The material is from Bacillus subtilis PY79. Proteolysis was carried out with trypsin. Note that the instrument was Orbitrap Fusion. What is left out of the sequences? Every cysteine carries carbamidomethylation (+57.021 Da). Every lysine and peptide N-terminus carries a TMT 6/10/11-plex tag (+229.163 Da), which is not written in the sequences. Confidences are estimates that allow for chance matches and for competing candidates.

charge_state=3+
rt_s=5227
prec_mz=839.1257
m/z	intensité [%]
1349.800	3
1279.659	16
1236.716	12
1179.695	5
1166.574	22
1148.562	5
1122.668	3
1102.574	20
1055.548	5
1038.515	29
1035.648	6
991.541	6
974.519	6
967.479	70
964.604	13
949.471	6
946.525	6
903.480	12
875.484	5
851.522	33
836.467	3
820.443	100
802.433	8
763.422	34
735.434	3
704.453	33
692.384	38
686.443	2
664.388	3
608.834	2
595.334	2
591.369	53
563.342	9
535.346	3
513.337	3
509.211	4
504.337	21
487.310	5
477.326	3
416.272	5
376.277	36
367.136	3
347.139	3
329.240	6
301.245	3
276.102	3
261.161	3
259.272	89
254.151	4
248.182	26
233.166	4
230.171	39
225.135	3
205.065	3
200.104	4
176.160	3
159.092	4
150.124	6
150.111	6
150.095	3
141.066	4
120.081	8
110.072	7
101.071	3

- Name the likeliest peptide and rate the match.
  VSFEAGM[Oxidation]AQLGGSALFLSQK
Match probability: 99%

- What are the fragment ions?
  [(101.071, "imm. Q"), (120.081, "imm. F"), (200.104, "internal-AQ"), (205.065, "internal-GM[Oxidation]"), (230.171, "whole tag"), (233.166, "internal-LF-28"), (261.161, "internal-LF"), (276.102, "internal-AGM[Oxidation]"), (301.245, "a1"), (329.240, "b1"), (347.139, "internal-M[Oxidation]AQ"), (376.277, "y1"), (416.272, "b2"), (487.310, "y2-17"), (504.337, "y2"), (535.346, "a3"), (563.342, "b3"), (591.369, "y3"), (664.388, "a4"), (686.443, "y4-18"), (692.384, "b4"), (704.453, "y4"), (763.422, "b5"), (802.433, "b6-18"), (820.443, "b6"), (851.522, "y5"), (903.480, "b7-64"), (949.471, "b7-18"), (964.604, "y6"), (967.479, "b7"), (974.519, "b8-64"), (1035.648, "y7"), (1038.515, "b8"), (1102.574, "b9-64"), (1122.668, "y8"), (1148.562, "b9-18"), (1166.574, "b9"), (1179.695, "y9"), (1236.716, "y10"), (1279.659, "b10"), (1349.800, "y11")]

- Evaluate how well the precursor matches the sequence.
  Compared with the calculated m/z (839.1259), the error amounts to -0.2 ppm.

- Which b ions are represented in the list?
  b1, b2, b3, b4, b5, b6, b7, b8, b9 and b10.

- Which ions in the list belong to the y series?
  y1, y2, y3, y4, y5, y6, y7, y8, y9, y10 and y11.